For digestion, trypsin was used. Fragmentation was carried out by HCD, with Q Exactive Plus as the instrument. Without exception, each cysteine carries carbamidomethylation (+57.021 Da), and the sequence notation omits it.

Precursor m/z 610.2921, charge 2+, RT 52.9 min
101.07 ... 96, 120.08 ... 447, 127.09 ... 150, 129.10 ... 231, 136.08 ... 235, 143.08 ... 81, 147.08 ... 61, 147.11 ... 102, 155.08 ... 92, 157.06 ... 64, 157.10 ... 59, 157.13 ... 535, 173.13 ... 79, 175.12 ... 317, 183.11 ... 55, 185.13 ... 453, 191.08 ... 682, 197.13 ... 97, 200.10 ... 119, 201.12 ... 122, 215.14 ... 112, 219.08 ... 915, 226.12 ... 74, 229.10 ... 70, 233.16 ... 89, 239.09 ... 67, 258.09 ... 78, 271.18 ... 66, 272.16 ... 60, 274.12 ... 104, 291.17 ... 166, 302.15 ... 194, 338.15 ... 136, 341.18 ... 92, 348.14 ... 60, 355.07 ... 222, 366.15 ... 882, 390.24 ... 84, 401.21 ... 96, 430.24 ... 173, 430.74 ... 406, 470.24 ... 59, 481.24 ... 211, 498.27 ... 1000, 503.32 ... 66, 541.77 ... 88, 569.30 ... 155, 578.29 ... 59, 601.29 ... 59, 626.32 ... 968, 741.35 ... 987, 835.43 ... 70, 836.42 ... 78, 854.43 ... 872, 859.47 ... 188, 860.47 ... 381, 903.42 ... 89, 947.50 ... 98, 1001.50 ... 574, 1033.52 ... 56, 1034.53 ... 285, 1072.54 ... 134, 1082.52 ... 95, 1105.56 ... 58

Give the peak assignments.
y1 +R = 175.12 | y3 +PE = 401.21 | y4 +P = 498.27 | y5 +A = 569.30 | y6 +G = 626.32 | y7 +D = 741.35 | y8 +L = 854.43 | y9 +F = 1001.50 | y10 +A = 1072.54 | b2 +M[Oxidation]A = 219.08 | b3 +F = 366.15 | y4-NH3 = 481.24 | y8-H2O = 836.42 | b2-CH4SO = 155.08 | b3-CH4SO = 302.15 | b3-H2O = 348.14 | a2 = 191.08 | a3 = 338.15 | precursor-CH4SO^2+ = 578.29 | precursor-H2O^2+ = 601.29 | internal-GAP = 226.12 | Imm-F = 120.08

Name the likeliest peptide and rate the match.
M[Oxidation]AFLDGAPPER
Est. probability: 0.99
Looks chimeric with: LASSPCVLVSGK/2 at m/z 609.33, with y1 = 147.11 | b2 = 185.13 | b3 = 272.16 | y3 = 291.17 | y4 = 390.24 | y5 = 503.32 | y8 = 859.47